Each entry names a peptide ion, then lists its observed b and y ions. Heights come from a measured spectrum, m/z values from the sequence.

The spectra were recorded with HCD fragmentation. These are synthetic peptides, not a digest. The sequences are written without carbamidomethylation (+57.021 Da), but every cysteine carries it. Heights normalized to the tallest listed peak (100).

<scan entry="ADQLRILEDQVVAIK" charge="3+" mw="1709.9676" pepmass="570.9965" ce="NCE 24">
<MZ>147.113 187.071 260.197 292.661 315.130 329.218 331.234 349.203 386.732 405.745 428.214 430.302 451.253 470.267 507.795 527.780 529.371 584.315 591.809 641.344 642.388 657.429 690.878 697.399 698.930 726.396 762.959 772.456 810.483 820.473 901.499 939.526 1014.583 1054.553 1127.667 1182.611</MZ>
<rel_int>14 30 8 10 17 3 21 14 8 15 5 36 4 16 5 10 33 22 18 13 32 19 7 42 68 5 100 50 24 33 55 14 6 5 2 6</rel_int>
<annotation>"y1" "b2" "y2" "b5(2+)" "b3" "y6(2+)" "y3" "b6(2+)" "y7(2+)" "b7(2+)" "b4" "y4" "y8(2+)" "b8(2+)" "y9(2+)" "b9(2+)" "y5" "b5" "b10(2+)" "b11(2+)" "y11(2+)" "y6" "b12(2+)" "b6" "y12(2+)" "b13(2+)" "y13(2+)" "y7" "b7" "y14(2+)" "y8" "b8" "y9" "b9" "y10" "b10"</annotation>
</scan>

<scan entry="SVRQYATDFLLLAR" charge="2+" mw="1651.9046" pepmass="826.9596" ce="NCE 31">
<MZ>175.119 187.108 246.156 343.209 359.240 461.225 471.267 472.324 534.759 585.408 591.301 634.331 647.843 704.385 705.368 732.477 733.909 783.444 806.416 847.504 921.442 948.551 1019.588 1068.511 1181.595 1182.652 1294.679 1310.710 1407.763 1478.800</MZ>
<rel_int>45 8 7 33 8 4 7 4 12 3 17 4 11 3 3 100 9 3 8 11 86 14 24 13 19 27 20 27 9 19</rel_int>
<annotation>"y1" "b2" "y2" "b3" "y3" "b8(2+)" "b4" "y4" "b9(2+)" "y5" "b10(2+)" "b5" "b11(2+)" "b12(2+)" "b6" "y6" "y12(2+)" "y13(2+)" "b7" "y7" "b8" "y8" "y9" "b9" "b10" "y10" "b11" "y11" "b12" "b13"</annotation>
</scan>

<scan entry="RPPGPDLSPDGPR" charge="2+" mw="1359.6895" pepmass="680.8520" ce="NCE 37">
<MZ>175.119 254.161 272.172 329.193 408.235 477.238 541.273 554.275 602.801 620.315 628.305 733.399 741.389 820.431 856.416 953.469 1010.490 1032.511 1089.532 1107.543 1186.585 1204.596</MZ>
<rel_int>11 8 3 100 1 1 3 4 12 25 2 2 18 8 1 2 5 48 5 8 2 9</rel_int>
<annotation>"y1" "b2" "y2" "y3" "b4" "y9(2+)" "y5" "y11(2+)" "y12(2+)" "b6" "y6" "b7" "y7" "b8" "y8" "y9" "y10" "b10" "b11" "y11" "b12" "y12"</annotation>
</scan>

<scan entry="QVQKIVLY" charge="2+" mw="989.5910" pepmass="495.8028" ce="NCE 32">
<MZ>182.081 228.134 295.165 356.193 484.288 597.372 635.413 696.440 763.471 809.524</MZ>
<rel_int>100 17 36 16 12 61 9 92 10 23</rel_int>
<annotation>"y1" "b2" "y2" "b3" "b4" "b5" "y5" "b6" "y6" "b7"</annotation>
</scan>

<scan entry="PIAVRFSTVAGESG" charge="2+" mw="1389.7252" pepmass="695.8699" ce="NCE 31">
<MZ>163.071 211.144 282.181 292.114 349.135 420.173 436.753 486.287 521.806 537.351 550.317 614.838 647.344 658.354 771.451 872.499 971.567 1010.490 1042.604 1099.626 1109.559 1180.596 1228.668 1293.680</MZ>
<rel_int>100 41 26 8 10 21 20 39 32 16 26 34 6 9 14 30 76 10 67 57 11 42 50 10</rel_int>
<annotation>"y2" "b2" "b3" "y3" "y4" "y5" "b8(2+)" "b9(2+)" "b10(2+)" "b5" "b11(2+)" "b12(2+)" "y13(2+)" "b13(2+)" "b7" "b8" "b9" "y10" "b10" "b11" "y11" "y12" "b12" "y13"</annotation>
</scan>

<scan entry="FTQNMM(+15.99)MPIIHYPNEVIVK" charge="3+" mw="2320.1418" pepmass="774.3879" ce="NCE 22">
<MZ>147.113 249.123 377.182 491.225 549.801 606.343 622.265 680.814 711.411 762.346 776.931 798.472 850.449 900.341 915.969 961.535 972.991 1037.020 1088.025 1098.594</MZ>
<rel_int>10 33 14 19 14 10 14 19 81 14 33 33 48 10 43 19 100 43 10 10</rel_int>
<annotation>"y1" "b2" "b3" "b4" "y9(2+)" "y10(2+)" "b5" "b11(2+)" "y12(2+)" "b12(2+)" "y13(2+)" "y7" "y14(2+)" "b7" "y15(2+)" "y8" "y16(2+)" "y17(2+)" "b18(2+)" "y9"</annotation>
</scan>

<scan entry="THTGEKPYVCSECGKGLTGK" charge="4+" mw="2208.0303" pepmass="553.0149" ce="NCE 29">
<MZ>147.113 204.134 239.114 305.182 330.706 340.162 376.190 410.721 457.722 475.287 507.256 518.758 519.246 526.226 561.945 587.271 598.774 623.966 630.788 635.626 648.308 654.321 657.648 660.404 688.316 695.309 703.335 729.839 778.366 820.435 935.445 949.477 1036.509 1196.540</MZ>
<rel_int>11 8 68 5 2 9 3 9 7 13 3 8 36 9 2 2 24 18 3 2 21 8 100 8 4 6 3 11 39 8 2 3 5 2</rel_int>
<annotation>"y1" "y2" "b2" "y3" "y7(2+)" "b3" "b7(2+)" "y8(2+)" "b8(2+)" "y5" "b9(2+)" "y10(2+)" "y14(3+)" "b5" "y15(3+)" "b10(2+)" "y11(2+)" "y17(3+)" "b11(2+)" "b17(3+)" "y12(2+)" "b6" "y18(3+)" "y7" "b19(3+)" "b12(2+)" "y19(3+)" "y13(2+)" "y14(2+)" "y8" "y17(2+)" "y9" "y10" "y11"</annotation>
</scan>

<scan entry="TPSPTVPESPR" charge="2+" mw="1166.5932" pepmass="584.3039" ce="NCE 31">
<MZ>175.119 199.108 272.172 286.140 293.153 359.204 383.193 441.738 484.240 485.254 488.246 533.780 583.309 585.299 684.367 785.415 882.468 969.500 1066.553</MZ>
<rel_int>2 32 12 16 5 8 2 34 2 6 2 8 5 100 13 15 61 39 2</rel_int>
<annotation>"y1" "b2" "y2" "b3" "y5(2+)" "y3" "b4" "y8(2+)" "b5" "y9(2+)" "y4" "y10(2+)" "b6" "y5" "y6" "y7" "y8" "y9" "y10"</annotation>
</scan>

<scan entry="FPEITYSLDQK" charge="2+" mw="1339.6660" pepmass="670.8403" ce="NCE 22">
<MZ>147.113 245.128 275.171 374.171 390.198 427.716 487.255 503.282 548.780 588.303 590.314 597.306 751.366 753.378 838.398 854.425 951.482 967.509 1066.509 1096.552 1193.605 1194.568</MZ>
<rel_int>6 20 35 23 7 1 21 5 2 11 13 100 4 17 2 39 2 16 23 22 4 4</rel_int>
<annotation>"y1" "b2" "y2" "b3" "y3" "y7(2+)" "b4" "y4" "y9(2+)" "b5" "y5" "y10(2+)" "b6" "y6" "b7" "y7" "b8" "y8" "b9" "y9" "y10" "b10"</annotation>
</scan>

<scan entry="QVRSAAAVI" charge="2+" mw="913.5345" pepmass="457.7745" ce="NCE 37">
<MZ>132.102 231.170 271.656 307.174 384.235 471.267 542.305 613.342 684.379 687.415 783.447</MZ>
<rel_int>28 7 1 3 4 2 6 40 100 1 12</rel_int>
<annotation>"y1" "y2" "b5(2+)" "b6(2+)" "b3" "b4" "b5" "b6" "b7" "y7" "b8"</annotation>
</scan>

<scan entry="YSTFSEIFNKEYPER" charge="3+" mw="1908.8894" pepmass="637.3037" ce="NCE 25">
<MZ>175.119 251.103 352.150 401.214 411.211 468.233 541.767 564.278 598.309 662.830 693.320 706.346 779.880 821.415 830.404 873.920 935.458 1082.526 1195.611</MZ>
<rel_int>2 17 1 7 2 2 5 8 7 8 6 38 42 7 100 60 3 4 2</rel_int>
<annotation>"y1" "b2" "b3" "y3" "y6(2+)" "y7(2+)" "y8(2+)" "y4" "y9(2+)" "y10(2+)" "y5" "y11(2+)" "y12(2+)" "y6" "y13(2+)" "y14(2+)" "y7" "y8" "y9"</annotation>
</scan>